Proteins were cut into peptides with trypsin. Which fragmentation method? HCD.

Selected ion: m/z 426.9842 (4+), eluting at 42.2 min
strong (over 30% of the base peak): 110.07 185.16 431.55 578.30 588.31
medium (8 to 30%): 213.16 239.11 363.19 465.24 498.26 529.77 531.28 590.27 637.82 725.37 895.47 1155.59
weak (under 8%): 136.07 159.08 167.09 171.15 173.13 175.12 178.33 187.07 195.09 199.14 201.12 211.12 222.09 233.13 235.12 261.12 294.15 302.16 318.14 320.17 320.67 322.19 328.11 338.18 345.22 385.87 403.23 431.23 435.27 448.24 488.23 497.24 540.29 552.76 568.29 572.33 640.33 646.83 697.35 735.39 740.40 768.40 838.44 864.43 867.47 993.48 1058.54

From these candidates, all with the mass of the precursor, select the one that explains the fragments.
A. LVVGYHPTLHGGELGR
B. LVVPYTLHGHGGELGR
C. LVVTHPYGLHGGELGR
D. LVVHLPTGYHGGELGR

LVVTHPYGLHGGELGR, listed as C. Ion types: b and y; matched: 12 for A, 10 for B, 20 for C and 10 for D.

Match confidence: 99%
Identified fragments: 110.07 imm H; 136.07 imm Y; 159.08 int. GE-CO; 167.09 int. HG-CO; 171.15 int. VV-CO; 173.13 int. VT-CO; 175.12 y(1)+; 185.16 a(2)+; 187.07 int. GE; 195.09 int. HG; 199.14 int. VV; 201.12 int. VT; 211.12 int. TH-CO; 213.16 b(2)+; 233.13 int. PY-CO; 235.12 int. HP; 239.11 int. TH; 261.12 int. PY; 318.14 int. PYG; 320.17 int. VTH-H2O; 338.18 int. VTH; 345.22 y(3)+; 363.19 y(7)++; 385.87 y(11)+++; 431.23 int. PYGL; 431.55 y(12)+++; 448.24 y(9)++; 465.24 y(13)+++; 498.26 y(14)+++; 529.77 y(10)++; 531.28 y(5)+; 568.29 int. PYGLH; 578.30 y(11)++; 588.31 y(6)+; 637.82 y(12)-H2O++; 646.83 y(12)++; 697.35 y(13)++; 725.37 y(7)+; 867.47 b(8)+; 895.47 y(9)+; 1058.54 y(10)+; 1155.59 y(11)+
Further peaks fit a co-eluting peptide: VGEEEYHIFR, 3+, precursor 426.87. Ions: 322.19 y(2)+; 435.27 y(3)+; 572.33 y(4)+; 735.39 y(5)+; 864.43 y(6)+; 993.48 y(7)+